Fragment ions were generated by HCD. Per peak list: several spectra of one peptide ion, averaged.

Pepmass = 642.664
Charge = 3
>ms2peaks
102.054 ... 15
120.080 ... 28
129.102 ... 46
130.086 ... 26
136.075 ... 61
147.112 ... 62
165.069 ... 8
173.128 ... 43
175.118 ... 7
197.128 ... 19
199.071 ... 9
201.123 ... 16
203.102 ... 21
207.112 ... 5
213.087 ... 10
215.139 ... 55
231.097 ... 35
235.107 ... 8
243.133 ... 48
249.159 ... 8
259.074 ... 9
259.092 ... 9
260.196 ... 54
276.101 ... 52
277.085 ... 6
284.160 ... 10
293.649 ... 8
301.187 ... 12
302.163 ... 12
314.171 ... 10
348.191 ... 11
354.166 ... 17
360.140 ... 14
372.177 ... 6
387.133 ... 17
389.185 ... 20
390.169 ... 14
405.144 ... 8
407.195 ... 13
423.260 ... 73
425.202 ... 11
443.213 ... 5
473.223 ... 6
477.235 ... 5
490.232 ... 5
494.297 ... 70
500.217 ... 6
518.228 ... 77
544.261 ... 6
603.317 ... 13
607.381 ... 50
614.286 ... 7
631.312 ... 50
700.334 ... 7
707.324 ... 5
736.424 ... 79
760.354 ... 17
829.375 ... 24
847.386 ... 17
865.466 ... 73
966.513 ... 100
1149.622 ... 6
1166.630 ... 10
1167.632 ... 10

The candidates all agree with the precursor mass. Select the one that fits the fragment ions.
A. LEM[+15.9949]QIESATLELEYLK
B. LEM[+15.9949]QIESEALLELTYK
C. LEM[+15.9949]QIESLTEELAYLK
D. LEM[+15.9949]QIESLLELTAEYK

LEM[+15.9949]QIESLTEELAYLK, labeled C. Number of matched b and y ions: 10 for A, 8 for B, 15 for C and 9 for D.

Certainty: confident, 99%
Ion assignments: 966.513 (y8), 736.424 (y6), 518.228 (b4), 865.466 (y7), 423.260 (y3), 494.297 (y4), 147.112 (y1), 136.075 (Y immonium), 215.139 (a2), 260.196 (y2), 276.101 (int. M[+15.9949]Q), 631.312 (b5), 607.381 (y5), 243.133 (b2), 129.102 (y1-H2O), 173.128 (int. SL-CO), 231.097 (int. TE), 130.086 (y1-NH3), 829.375 (b7-H2O), 203.102 (int. TE-CO), 389.185 (int. M[+15.9949]QI), 354.166 (int. EEL-H2O), 847.386 (b7), 387.133 (int. EM[+15.9949]Q-H2O), 760.354 (b6), 201.123 (int. SL), 102.054 (E immonium), 360.140 (int. TEE), 390.169 (b3), 603.317 (a5), 348.191 (int. LAY), 314.171 (int. ELA), 1167.632 (y10 isotope), 1166.630 (y10), 213.087 (int. TE-H2O), 259.092 (int. EE), 259.074 (int. EM[+15.9949]-H2O), 405.144 (int. EM[+15.9949]Q), 235.107 (int. AY), 614.286 (b5-NH3), 473.223 (int. LTEE), 372.177 (int. EEL), 277.085 (int. EM[+15.9949]), 500.217 (b4-H2O), 490.232 (a4), 207.112 (int. AY-CO), 443.213 (int. EELA), 477.235 (int. ELAY)